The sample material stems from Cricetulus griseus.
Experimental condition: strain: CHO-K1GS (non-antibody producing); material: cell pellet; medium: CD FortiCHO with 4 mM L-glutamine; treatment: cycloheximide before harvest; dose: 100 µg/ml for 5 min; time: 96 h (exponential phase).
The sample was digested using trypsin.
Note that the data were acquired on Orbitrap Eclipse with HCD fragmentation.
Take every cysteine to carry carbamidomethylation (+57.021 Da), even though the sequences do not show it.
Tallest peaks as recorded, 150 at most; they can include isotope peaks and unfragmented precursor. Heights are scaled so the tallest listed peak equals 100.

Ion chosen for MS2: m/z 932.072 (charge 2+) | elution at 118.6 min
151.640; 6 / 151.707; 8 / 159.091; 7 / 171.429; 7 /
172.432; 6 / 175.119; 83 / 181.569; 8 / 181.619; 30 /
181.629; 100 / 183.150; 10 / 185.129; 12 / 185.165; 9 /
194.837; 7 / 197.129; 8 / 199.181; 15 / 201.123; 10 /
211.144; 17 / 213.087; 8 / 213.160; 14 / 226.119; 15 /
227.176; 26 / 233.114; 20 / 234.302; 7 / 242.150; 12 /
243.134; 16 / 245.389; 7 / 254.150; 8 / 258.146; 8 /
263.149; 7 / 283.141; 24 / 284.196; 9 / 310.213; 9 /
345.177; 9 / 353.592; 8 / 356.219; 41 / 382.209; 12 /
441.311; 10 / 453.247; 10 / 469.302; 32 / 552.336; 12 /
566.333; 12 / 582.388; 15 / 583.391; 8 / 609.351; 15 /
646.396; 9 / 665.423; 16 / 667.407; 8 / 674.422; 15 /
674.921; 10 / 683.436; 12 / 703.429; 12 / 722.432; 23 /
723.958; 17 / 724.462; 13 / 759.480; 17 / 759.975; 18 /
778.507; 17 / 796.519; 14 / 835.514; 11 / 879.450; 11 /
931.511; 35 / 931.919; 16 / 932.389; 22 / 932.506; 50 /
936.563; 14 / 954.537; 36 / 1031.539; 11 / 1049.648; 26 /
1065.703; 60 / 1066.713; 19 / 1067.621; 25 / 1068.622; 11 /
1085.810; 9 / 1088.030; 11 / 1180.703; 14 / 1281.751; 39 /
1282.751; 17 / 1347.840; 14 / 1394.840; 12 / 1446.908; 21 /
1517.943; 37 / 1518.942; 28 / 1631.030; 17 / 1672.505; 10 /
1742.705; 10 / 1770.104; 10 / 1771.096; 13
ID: ILELLTLIRPNAVALVD
Match confidence: firm
Modified residues: none; Elemental formula: C86H151N21O24; Calculated monoisotopic mass: 1862.1241 Da; Cleavages seen: 12 of 16; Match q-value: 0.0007; Neutral mass: 1862.129 Da; Stretches of unproven order: P10-A12, V16-D17
Peak annotations: 185.129 (internal AL), 185.165 (internal LV-CO), 199.181 (a2+), 213.160 (internal LV), 227.176 (b2+), 233.114 (y2+), 242.150 (internal AVA), 243.134 (internal LE), 283.141 (internal PNA), 284.196 (internal VAL), 356.219 (b3+), 382.209 (internal PNAV), 441.311 (a4+), 453.247 (internal PNAVA), 469.302 (b4+), 566.333 (internal PNAVAL), 582.388 (b5+), 583.391 (b5+ M+1), 665.423 (b6-H2O+), 674.422 (b12++), 674.921 (b12++ M+1), 683.436 (b6+), 723.958 (b13++), 724.462 (b13++ M+1), 759.480 (b14++), 759.975 (b14++ M+1), 778.507 (b7-H2O+), 796.519 (b7+), 954.537 (y9+), 1065.703 (b9+), 1066.713 (b9+ M+1), 1067.621 (y10+), 1068.622 (y10+ M+1), 1180.703 (y11+), 1281.751 (y12+), 1282.751 (y12+ M+1), 1347.840 (b12+), 1394.840 (y13+), 1446.908 (b13+), 1517.943 (b14+), 1518.942 (b14+ M+1), 1631.030 (b15+)